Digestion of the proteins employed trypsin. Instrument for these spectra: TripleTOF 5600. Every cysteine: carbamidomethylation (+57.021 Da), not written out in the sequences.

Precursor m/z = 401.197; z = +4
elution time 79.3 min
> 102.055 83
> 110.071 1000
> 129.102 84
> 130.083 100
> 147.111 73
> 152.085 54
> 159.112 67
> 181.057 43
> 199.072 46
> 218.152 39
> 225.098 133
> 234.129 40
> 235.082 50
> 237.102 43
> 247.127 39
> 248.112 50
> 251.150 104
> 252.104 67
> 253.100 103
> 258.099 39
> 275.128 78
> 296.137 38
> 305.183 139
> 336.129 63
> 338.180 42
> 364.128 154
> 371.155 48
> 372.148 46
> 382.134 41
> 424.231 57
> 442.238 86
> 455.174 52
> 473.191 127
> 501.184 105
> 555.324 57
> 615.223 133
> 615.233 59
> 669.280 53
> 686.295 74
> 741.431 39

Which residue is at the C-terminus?
Lysine (K).

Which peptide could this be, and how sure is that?
* EDHHNVESVLHSAK: 99%

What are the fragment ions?
102.055,a1
110.071,immonium H
129.102,y1-H2O
147.111,y1
218.152,y2
225.098,HS internal
251.150,LH internal
296.137,HSA internal
305.183,y3
338.180,LHS internal
364.128,b3-H2O
382.134,b3
424.231,y4-H2O
442.238,y4
501.184,b4-H2O
555.324,y5
615.223,b5-H2O
741.431,y7